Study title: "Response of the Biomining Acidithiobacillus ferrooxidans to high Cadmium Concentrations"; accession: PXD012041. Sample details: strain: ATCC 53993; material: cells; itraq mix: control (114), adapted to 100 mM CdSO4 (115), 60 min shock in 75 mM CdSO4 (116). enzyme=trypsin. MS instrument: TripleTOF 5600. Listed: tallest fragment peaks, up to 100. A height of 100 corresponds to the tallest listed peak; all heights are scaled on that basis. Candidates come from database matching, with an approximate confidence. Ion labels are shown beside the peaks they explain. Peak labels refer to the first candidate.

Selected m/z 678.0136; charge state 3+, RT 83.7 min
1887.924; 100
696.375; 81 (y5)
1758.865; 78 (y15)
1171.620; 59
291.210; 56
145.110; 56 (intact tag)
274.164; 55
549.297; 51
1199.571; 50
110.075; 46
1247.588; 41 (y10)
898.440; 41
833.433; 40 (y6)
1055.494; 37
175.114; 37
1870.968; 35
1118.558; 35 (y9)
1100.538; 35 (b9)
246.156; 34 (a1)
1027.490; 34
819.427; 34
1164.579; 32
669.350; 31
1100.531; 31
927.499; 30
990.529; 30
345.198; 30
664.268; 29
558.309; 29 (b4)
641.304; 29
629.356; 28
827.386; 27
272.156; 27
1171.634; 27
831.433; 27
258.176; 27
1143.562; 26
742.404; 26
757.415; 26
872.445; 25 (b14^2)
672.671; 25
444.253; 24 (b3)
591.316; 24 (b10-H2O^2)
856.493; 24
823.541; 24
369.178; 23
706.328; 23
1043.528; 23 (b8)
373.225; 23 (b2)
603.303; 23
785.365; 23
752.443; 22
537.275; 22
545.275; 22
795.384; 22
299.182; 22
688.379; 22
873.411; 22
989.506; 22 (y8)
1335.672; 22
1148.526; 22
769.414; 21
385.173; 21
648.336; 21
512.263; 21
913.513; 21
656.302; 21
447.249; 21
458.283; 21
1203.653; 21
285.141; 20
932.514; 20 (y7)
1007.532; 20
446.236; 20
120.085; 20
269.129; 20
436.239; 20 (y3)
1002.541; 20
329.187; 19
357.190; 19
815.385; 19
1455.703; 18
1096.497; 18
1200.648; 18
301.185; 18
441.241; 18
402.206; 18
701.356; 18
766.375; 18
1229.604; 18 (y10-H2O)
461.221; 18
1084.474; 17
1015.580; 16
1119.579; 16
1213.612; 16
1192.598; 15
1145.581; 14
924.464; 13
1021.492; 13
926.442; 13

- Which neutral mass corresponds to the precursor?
  It comes to 2031.019 Da, via (m/z − 1.00728) × 3.

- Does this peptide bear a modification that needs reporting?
  Yes, as follows: an iTRAQ 4-plex tag on the N-terminus.

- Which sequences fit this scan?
  [iTRAQ4plex]-EVANAREEGVHFLFNR (almost certain)

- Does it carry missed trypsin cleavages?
  1, on the C-terminal side of R6.

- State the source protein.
  Glutamate synthase [NADPH] small chain (DN052_04000, A0A2W1KIE9), residues 328 to 343.